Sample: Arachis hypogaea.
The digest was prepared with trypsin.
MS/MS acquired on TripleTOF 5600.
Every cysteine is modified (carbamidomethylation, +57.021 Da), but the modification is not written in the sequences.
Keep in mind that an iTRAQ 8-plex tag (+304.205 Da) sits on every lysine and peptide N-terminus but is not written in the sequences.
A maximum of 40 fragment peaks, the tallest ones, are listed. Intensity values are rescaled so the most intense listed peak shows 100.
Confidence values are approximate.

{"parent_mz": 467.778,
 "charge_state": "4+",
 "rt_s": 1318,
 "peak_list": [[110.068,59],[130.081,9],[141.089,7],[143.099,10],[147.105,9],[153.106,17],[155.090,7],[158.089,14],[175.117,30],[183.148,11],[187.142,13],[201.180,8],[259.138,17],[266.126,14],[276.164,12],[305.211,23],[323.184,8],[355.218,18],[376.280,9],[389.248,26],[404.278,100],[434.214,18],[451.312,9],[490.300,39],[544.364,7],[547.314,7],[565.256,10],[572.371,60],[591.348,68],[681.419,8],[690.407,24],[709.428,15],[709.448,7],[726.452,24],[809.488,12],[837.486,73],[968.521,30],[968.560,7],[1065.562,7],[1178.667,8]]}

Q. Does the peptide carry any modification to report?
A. No, none.

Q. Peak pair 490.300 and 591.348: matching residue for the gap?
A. A difference of 101.048 is observed; it matches threonine (T), residue mass 101.048.

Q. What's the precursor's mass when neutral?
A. Neutral mass: 1867.083 Da; formula: (m/z − 1.00728) × 4.

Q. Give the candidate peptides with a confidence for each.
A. VPAHQMPIVTTLTR (confidence 99%)

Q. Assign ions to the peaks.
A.
y1 175.117
y2 276.164
y3 389.248
y4 490.300
y5 591.348
y6 690.407
b1 404.278
b3 572.371
b4 709.428
b4++ 355.218
b5 837.486
b6 968.521
b7 1065.562
b8 1178.667
y1-NH3 158.089
y2-NH3 259.138
a1 376.280
a5 809.488
HQ internal 266.126
PAHQ internal 434.214
PAHQM internal 565.256
whole tag 305.211

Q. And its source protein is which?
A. Sec16 Sec23-binding domain-containing protein (Ahy_A03g016018, A0A445E1Z9), residues 1005 to 1018 (shared; other genes: 1).

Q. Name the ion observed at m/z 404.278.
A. m/z 404.278 is labelled b1, which refers to the first residue (V), charge 1+.

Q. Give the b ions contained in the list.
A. b1, b3, b4, b5, b6, b7 and b8.